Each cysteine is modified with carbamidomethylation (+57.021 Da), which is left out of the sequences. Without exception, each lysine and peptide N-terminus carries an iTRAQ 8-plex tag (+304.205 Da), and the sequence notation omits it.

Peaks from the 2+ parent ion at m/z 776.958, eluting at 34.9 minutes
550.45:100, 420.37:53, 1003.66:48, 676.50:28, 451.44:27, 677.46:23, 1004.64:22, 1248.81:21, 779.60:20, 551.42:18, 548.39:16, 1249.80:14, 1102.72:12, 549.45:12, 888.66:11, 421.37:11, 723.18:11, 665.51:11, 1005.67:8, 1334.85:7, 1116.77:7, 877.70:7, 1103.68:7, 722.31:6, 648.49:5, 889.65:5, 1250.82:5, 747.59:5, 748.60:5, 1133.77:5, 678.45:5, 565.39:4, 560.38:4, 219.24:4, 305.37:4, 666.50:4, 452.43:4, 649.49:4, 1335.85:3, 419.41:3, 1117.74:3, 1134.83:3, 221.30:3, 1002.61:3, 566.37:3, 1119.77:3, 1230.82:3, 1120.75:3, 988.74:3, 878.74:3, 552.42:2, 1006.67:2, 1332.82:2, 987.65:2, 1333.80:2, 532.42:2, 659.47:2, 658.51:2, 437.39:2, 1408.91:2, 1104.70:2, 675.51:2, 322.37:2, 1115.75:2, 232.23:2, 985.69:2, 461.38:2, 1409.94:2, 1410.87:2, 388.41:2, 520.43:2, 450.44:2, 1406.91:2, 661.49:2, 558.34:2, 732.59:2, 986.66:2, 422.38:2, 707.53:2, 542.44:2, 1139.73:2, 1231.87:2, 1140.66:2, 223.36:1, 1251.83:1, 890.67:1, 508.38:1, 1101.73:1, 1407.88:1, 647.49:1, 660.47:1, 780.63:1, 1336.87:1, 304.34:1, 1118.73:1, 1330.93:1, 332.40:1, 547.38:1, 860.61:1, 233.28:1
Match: DQQVLDVK [very high, 98%]
Monoisotopic mass: 1551.9082 Da; Matched intensity: 62%; Bond coverage: 6 of 7; Observed mass: 1551.901 Da
Labelled peaks: {"420.37": "b1", "421.37": "b1 13C", "451.44": "y1", "452.43": "y1 13C", "532.42": "y2-H2O", "548.39": "b2", "550.45": "y2", "551.42": "y2 13C", "658.51": "b3-H2O", "659.47": "b3-NH3", "665.51": "y3", "666.50": "y3 13C", "676.50": "b3", "747.59": "a4", "877.70": "y5", "878.74": "y5 13C", "888.66": "b5", "889.65": "b5 13C", "985.69": "b6-H2O", "987.65": "y6-H2O", "988.74": "y6-NH3", "1003.66": "b6", "1004.64": "b6 13C", "1102.72": "b7", "1103.68": "b7 13C", "1115.75": "y7-H2O", "1116.77": "y7-NH3", "1117.74": "y7-NH3 13C", "1133.77": "y7", "1134.83": "y7 13C"}

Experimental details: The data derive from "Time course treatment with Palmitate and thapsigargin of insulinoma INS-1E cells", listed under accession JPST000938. Taxonomy: Rattus rattus. Sample details: material: INS-1E insulinoma cells; strain: INS-1E. Proteins were digested with trypsin. These are CID spectra acquired on LTQ Orbitrap Velos. Fragment tolerance: 0.5 m/z.